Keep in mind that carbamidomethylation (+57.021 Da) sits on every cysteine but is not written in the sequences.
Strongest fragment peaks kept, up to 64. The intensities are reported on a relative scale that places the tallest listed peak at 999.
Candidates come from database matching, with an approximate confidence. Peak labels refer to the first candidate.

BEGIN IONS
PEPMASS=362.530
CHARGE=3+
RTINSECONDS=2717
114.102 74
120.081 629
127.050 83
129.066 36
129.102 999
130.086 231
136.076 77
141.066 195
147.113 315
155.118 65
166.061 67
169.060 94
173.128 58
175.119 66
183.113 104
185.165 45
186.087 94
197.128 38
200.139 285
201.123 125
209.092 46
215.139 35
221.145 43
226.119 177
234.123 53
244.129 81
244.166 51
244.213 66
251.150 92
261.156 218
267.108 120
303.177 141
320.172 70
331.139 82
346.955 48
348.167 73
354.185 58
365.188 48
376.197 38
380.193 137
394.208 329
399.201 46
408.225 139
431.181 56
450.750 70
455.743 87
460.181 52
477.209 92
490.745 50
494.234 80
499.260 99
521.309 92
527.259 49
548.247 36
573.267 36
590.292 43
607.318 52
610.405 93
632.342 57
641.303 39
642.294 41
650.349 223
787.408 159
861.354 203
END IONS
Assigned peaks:
y1 +K	147.113
y2 +N	261.156
y3 +F	408.225
y4 +L	521.309
y5 +E	650.349
y6 +H	787.408
y6²⁺	394.208
y7²⁺ +I	450.750
b2 +AN	186.087
y1-H2O	129.102
y1-NH3	130.086
y2-NH3	244.129
y5-H2O	632.342
y8-NH3²⁺	499.260
b2-NH3	169.060
b5-NH3	548.247
int(IHE)	380.193
int(NIHE)	494.234
int(HELF)	527.259
Imm-F	120.081
Top candidate: ANIHELFNK
Est. probability: 0.99
Alternative assignments: none close
Formula: C49H76N14O14
Intensity explained: 54%
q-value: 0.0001
From protein: Acyl-coA synthetase, putative (EHI_131880, C4M5D7)
Organism: Entamoeba histolytica
Measured neutral mass: 1084.568 Da
Stretches of unproven order: A1-N2

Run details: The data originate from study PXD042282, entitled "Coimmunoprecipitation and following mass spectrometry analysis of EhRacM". Organism(s): Entamoeba histolytica HM-1:IMSS. Sample details: strain: HM-1:IMSS; material: trophozoites; genotype: empty vector (pEhEx-HA mock); treatment: DSP crosslinking; medium: BIS medium; extract: anti-HA co-immunoprecipitation eluate. The peptides come from proteins digested with trypsin. Data were collected on Orbitrap Fusion Lumos.